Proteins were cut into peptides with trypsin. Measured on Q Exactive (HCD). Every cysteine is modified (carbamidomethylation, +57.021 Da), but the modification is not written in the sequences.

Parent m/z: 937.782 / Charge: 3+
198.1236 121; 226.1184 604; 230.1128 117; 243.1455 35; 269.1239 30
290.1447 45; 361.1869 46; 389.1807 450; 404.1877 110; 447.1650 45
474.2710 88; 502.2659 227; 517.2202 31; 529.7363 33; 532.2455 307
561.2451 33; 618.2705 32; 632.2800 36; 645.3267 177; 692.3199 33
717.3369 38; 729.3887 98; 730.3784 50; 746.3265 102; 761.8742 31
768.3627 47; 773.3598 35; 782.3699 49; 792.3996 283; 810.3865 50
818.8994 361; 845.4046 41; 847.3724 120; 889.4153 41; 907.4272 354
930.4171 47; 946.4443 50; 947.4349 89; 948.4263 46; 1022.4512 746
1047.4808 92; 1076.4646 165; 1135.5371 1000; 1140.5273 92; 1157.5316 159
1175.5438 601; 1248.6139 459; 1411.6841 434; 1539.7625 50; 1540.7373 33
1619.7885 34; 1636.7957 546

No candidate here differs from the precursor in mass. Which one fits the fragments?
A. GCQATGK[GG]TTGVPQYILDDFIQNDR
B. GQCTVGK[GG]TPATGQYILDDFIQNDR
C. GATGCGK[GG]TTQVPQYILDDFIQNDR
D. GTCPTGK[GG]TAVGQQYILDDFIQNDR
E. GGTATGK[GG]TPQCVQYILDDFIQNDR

GATGCGK[GG]TTQVPQYILDDFIQNDR, listed as C. Series b and y, matched ions: 16 for A, 15 for B, 19 for C, 12 for D and 12 for E.

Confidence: near certain, 99%
Interpreted peaks:
290.1447  y_2
404.1877  y_3
532.2455  y_4
645.3267  y_5
792.3996  y_6
907.4272  y_7
1022.4512  y_8
1135.5371  y_9
1248.6139  y_10
1411.6841  y_11
1636.7957  y_13
818.8994  y_13++
230.1128  b_3
447.1650  b_5
746.3265  b_7
847.3724  b_8
948.4263  b_9
1175.5438  b_11
782.3699  b_14++
889.4153  y_7-H2O
810.3865  y_13-NH3++
269.1239  b_4-H2O
930.4171  b_9-H2O
529.7363  b_10-H2O++
1157.5316  b_11-H2O
692.3199  b_13-NH3++
773.3598  b_14-H2O++
198.1236  int. PQ-CO
226.1184  int. PQ
389.1807  int. PQY
502.2659  int. PQYI
517.2202  int. GCGK[GG]
561.2451  int. CGK[GG]T
730.3784  int. PQYILD